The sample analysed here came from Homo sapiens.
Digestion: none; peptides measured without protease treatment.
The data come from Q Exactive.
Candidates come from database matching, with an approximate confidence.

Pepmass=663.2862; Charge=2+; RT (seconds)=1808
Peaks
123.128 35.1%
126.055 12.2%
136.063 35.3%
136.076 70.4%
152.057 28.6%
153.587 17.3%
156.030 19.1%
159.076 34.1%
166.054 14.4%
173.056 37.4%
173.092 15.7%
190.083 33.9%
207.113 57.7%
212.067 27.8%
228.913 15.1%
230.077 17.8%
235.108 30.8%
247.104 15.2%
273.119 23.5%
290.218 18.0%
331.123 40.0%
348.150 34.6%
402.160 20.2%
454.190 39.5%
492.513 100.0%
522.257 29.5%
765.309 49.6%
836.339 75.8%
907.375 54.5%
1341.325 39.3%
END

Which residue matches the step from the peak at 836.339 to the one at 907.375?
The match is alanine (A): gap 71.036, residue mass 71.037.

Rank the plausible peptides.
YADDTAGAAAATGNG - 0.99

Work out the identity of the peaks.
immonium Y (136.076), int TG (159.076), y2-17 (173.056), int TA (173.092), y2 (190.083), a2 (207.113), y3-17 (230.077), b2 (235.108), y3 (247.104), int TGN (273.119), y4-17 (331.123), y4 (348.150), y5-17 (402.160), b8 (765.309), b9 (836.339), b10 (907.375)

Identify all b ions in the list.
b2, b8, b9 and b10.

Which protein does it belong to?
N(4)-(beta-N-acetylglucosaminyl)-L-asparaginase (AGA, P20933), residues 246 to 260.

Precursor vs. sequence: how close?
+3.6 ppm, based on a calculated m/z of 663.2838.

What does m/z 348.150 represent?
m/z 348.150 is identified as y4, representing the last 4 residues (TGNG), charge 1+.